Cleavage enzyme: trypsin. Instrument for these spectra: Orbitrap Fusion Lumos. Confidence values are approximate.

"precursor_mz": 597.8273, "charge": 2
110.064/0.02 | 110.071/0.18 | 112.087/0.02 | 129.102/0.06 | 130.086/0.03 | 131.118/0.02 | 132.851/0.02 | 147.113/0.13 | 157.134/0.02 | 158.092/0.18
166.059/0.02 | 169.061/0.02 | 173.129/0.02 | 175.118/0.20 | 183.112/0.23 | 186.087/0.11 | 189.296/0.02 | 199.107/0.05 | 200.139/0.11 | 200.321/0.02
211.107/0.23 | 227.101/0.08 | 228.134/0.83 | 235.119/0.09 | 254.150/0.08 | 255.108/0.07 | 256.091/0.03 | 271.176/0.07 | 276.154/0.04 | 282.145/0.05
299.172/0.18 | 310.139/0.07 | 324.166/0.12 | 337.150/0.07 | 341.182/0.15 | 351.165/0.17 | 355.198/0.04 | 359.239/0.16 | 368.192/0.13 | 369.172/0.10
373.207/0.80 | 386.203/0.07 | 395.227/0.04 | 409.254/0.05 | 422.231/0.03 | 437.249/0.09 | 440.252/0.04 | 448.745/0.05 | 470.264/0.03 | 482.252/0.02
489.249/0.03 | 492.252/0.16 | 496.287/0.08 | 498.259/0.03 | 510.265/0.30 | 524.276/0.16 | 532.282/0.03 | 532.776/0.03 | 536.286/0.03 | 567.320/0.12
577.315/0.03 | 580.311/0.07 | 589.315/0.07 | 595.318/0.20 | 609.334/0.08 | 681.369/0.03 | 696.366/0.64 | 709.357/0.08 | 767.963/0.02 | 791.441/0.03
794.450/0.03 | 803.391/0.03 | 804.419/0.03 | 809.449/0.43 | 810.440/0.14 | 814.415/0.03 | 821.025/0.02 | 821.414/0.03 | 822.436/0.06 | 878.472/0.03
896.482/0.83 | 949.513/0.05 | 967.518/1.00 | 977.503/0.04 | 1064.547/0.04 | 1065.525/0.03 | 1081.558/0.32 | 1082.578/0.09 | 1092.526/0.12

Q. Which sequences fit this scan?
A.
- LNASLSVHPEK (99%)

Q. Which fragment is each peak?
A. y1+ (147.11) | y2+ (276.15) | y3+ (373.21) | y4+ (510.27) | y5+ (609.33) | y6+ (696.37) | y7+ (809.45) | y8+ (896.48) | y8++ (448.75) | y9+ (967.52) | y10+ (1081.56) | b2+ (228.13) | b3+ (299.17) | b4+ (386.20) | b8+ (822.44) | y1-H2O+ (129.10) | y1-NH3+ (130.09) | y3-H2O+ (355.20) | y4-H2O+ (492.25) | y7-H2O+ (791.44) | y8-H2O+ (878.47) | y9-H2O+ (949.51) | y10-H2O++ (532.28) | y10-NH3++ (532.78) | b2-NH3+ (211.11) | b3-NH3+ (282.15) | b4-H2O+ (368.19) | b4-NH3+ (369.17) | a2+ (200.14) | a3+ (271.18) | a8+ (794.45) | precursor-NH3++ (589.32) | NA-CO internal (158.09) | NA internal (186.09) | PE-CO internal (199.11) | PE internal (227.10) | HP internal (235.12) | SVH internal (324.17) | LSVH internal (437.25) | immonium H (110.07)